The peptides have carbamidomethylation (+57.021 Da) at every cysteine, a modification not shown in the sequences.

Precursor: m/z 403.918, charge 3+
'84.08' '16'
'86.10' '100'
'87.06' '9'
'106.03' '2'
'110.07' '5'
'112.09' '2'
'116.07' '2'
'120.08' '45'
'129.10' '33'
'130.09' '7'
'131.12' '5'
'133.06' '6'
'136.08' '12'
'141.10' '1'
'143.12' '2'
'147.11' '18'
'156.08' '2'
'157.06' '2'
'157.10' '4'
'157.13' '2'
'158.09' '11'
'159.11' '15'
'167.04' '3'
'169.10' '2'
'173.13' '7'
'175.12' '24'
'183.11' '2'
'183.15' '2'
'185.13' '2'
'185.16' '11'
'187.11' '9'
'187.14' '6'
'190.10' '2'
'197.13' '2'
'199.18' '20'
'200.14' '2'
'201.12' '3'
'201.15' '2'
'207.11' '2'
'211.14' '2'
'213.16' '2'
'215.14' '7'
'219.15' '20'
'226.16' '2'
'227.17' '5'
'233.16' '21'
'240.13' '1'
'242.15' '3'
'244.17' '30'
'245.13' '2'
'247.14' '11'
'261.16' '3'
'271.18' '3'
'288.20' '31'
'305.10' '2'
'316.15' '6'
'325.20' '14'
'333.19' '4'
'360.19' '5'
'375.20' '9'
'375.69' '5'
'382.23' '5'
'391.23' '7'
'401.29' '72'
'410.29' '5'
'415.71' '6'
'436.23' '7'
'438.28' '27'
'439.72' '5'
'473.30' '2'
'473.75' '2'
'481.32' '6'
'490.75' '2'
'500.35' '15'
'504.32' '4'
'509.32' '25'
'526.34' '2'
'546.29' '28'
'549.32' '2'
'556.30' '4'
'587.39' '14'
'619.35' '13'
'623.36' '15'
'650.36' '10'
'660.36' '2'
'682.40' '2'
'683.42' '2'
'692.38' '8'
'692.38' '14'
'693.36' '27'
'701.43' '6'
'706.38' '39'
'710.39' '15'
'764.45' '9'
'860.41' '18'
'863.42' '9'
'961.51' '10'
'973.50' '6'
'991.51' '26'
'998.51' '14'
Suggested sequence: RPALANSVLLR, very strong
Modified residues: none
Calculated mass: 1208.7353 Da
Matched intensity: 38%
Backbone bonds with an ion: 8 of 10
Measured neutral mass: 1208.732 Da
Stretches of unproven order: R1-A3
Peaks accounted for: 86.10 -> imm(L/I), 87.06 -> imm(N), 112.09 -> imm(R-NH3), 158.09 -> y1-NH3+, 175.12 -> y1+, 201.15 -> y3++, 271.18 -> y2-NH3+, 288.20 -> y2+, 325.20 -> b3+, 401.29 -> y3+, 410.29 -> a4+, 438.28 -> b4+, 481.32 -> a5+, 500.35 -> y4+, 509.32 -> b5+, 587.39 -> y5+, 623.36 -> b6+, 682.40 -> a7+, 683.42 -> y6-H2O+, 692.38 -> b7-H2O+, 701.43 -> y6+, 710.39 -> b7+

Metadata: Biological source: Arabidopsis thaliana. Recorded for this sample: strain: Col-0; material: root; treatment: biotin 150 µM, 1 h; extract: streptavidin pull-down of biotinylated proteins. The sample was digested using trypsin. Instrument = Q Exactive HF. Charge deconvolution was applied to those fragments whose charge was readable.